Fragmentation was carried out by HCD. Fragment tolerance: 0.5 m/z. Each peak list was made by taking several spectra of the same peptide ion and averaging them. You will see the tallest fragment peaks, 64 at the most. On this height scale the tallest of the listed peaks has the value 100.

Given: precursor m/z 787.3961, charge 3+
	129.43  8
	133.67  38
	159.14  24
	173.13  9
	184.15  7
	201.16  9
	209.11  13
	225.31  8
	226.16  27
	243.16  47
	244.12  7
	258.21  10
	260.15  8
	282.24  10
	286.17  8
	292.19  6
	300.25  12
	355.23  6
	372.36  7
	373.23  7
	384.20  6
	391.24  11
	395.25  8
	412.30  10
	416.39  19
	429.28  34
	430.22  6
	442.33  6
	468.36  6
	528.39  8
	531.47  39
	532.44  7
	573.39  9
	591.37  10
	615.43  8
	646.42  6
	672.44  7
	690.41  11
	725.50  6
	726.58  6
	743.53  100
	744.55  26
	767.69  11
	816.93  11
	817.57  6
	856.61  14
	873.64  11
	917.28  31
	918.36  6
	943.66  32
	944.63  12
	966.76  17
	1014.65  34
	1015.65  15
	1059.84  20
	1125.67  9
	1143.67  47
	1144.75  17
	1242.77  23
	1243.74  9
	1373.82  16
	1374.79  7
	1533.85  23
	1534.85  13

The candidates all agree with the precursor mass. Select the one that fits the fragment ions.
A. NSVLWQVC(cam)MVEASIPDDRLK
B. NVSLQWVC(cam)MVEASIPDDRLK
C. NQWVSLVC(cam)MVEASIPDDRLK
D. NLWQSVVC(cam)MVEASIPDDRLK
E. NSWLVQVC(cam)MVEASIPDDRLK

Answer: C, NQWVSLVC(cam)MVEASIPDDRLK. How many b and y ions match? 16 for A, 16 for B, 24 for C, 16 for D and 16 for E.

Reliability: 0.99
Matched peaks:
mz,ion
260.15,y2
416.39,y3
531.47,y4
646.42,y5
743.53,y6
372.36,y6^2
856.61,y7
943.66,y8
1014.65,y9
1143.67,y10
1242.77,y11
1373.82,y12
1533.85,y13
767.69,y13^2
816.93,y14^2
873.64,y15^2
917.28,y16^2
966.76,y17^2
1059.84,y18^2
243.16,b2
429.28,b3
528.39,b4
615.43,b5
725.50,y6-H2O
726.58,y6-NH3
1125.67,y10-H2O
225.31,b2-H2O
226.16,b2-NH3
412.30,b3-NH3
159.14,imm W
430.22,b3 iso1
532.44,y4 iso1
744.55,y6 iso1
944.63,y8 iso1
1015.65,y9 iso1
1144.75,y10 iso1
1243.74,y11 iso1
1374.79,y12 iso1
1534.85,y13 iso1